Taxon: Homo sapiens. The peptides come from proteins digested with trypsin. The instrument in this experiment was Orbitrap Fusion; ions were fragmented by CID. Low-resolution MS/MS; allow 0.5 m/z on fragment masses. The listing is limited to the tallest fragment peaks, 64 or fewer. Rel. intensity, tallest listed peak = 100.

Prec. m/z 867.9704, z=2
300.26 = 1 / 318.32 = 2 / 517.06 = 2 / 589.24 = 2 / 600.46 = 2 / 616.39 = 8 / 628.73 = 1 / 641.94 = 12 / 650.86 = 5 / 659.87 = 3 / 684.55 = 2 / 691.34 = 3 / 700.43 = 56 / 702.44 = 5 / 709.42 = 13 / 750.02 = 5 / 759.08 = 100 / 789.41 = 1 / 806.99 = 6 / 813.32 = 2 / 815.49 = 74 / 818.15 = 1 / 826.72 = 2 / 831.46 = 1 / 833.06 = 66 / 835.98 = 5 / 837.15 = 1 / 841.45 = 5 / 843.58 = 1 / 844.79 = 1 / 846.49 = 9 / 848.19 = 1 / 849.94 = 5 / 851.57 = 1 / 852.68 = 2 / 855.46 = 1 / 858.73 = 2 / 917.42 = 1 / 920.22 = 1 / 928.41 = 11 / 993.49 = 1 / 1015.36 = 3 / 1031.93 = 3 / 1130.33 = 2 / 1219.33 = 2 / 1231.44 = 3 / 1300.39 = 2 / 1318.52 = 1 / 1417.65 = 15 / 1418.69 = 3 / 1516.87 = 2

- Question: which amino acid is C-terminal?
  Serine (S)

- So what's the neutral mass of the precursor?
  1733.926 Da, from (m/z − 1.00728) × 2.

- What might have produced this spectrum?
  [TMT6plex]-ELQSQISDTSVVLS
How sure: confident, 99%

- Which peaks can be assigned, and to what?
  b3	600.46
b5	815.49
b6	928.41
b7	1015.36
b8	1130.33
b9	1231.44
b10-H2O	1300.39
b10	1318.52
b11	1417.65
b11+i	1418.69

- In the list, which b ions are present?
  b3, b5, b6, b7, b8, b9, b10 and b11.